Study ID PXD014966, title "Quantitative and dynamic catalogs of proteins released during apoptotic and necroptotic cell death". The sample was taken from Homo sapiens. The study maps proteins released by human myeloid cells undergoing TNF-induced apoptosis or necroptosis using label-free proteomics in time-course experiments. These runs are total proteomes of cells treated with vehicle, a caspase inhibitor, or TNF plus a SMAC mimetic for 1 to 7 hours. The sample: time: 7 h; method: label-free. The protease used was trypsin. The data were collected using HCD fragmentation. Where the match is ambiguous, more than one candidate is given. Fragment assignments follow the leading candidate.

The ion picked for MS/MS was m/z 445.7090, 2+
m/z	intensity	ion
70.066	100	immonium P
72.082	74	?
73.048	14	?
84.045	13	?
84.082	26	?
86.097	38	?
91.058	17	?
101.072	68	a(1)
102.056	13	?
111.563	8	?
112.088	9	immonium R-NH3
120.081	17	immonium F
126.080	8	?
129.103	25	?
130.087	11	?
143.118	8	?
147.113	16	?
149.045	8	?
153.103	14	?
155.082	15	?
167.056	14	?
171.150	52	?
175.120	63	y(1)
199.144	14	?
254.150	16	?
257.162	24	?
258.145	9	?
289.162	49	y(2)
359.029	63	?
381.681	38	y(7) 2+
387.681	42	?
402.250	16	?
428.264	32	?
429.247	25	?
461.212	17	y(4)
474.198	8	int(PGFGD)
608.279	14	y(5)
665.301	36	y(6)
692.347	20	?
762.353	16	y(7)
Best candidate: (cam)-APGFGDNR (85%); another sequence or form (15%)
Formula: C37H55N13O13
Monoisotopic mass: 889.4042 Da
Mass error: -0.9 ppm
Matched intensity: 41%
Bond coverage: 6 of 7
Protein match: 60 kDa heat shock protein, mitochondrial (HSPD1, P10809)
Residues: 302-309
Organism: Homo sapiens
Observed mass: 889.403 Da
Order not fixed by the main ion series: G5-D6